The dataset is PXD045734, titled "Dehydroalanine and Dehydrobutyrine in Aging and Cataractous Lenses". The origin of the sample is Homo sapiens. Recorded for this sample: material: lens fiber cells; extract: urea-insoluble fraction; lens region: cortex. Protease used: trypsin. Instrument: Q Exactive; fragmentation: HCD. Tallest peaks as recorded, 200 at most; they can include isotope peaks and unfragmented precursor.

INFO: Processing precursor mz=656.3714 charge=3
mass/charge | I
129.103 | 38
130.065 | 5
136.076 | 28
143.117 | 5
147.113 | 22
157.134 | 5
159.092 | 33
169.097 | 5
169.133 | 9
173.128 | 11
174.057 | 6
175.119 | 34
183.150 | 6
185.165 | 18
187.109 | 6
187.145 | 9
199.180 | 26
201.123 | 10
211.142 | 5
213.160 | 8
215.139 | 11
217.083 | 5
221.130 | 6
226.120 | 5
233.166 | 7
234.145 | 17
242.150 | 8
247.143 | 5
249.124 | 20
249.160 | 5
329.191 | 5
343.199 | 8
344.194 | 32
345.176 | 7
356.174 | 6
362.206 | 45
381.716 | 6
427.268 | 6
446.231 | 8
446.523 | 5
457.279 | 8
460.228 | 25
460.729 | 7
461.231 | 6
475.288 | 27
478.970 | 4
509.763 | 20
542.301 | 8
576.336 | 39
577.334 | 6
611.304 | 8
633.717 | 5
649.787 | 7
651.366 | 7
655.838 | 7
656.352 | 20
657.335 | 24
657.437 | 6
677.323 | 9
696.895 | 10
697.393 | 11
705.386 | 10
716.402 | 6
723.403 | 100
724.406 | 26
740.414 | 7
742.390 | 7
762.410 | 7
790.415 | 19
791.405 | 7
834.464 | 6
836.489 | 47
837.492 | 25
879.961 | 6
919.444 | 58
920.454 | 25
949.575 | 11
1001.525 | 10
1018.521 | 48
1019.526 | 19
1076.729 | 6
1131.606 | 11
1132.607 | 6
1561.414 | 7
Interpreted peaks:
y1-H2O: 129.103
y1: 147.113
int VL-CO: 185.165
int TI-CO: 187.145
int VL: 213.160
int TI: 215.139
a2: 221.130
y2: 234.145
int IQ: 242.150
b2: 249.124
int TIQ: 343.199
y3-H2O: 344.194
y3-NH3: 345.176
y3: 362.206
y4-H2O: 457.279
b8++: 460.228
b8++ isotope: 460.729
b8++ 2nd isotope: 461.231
y4: 475.288
b9++: 509.763
y5: 576.336
y5 isotope: 577.334
b6: 677.323
y6-H2O: 705.386
y6: 723.403
y6 isotope: 724.406
b7: 790.415
y7: 836.489
y7 isotope: 837.492
b8: 919.444
b8 isotope: 920.454
y8: 949.575
b9: 1018.521
b9 isotope: 1019.526
b10: 1131.606
b10 isotope: 1132.607
Call: FTEKGNLEVLLFTIQSK
Probability correct: 99%
Alternative assignments: none in contention
Modifications: none; Error: +7.5 ppm; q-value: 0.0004; Measured neutral mass: 1966.092 Da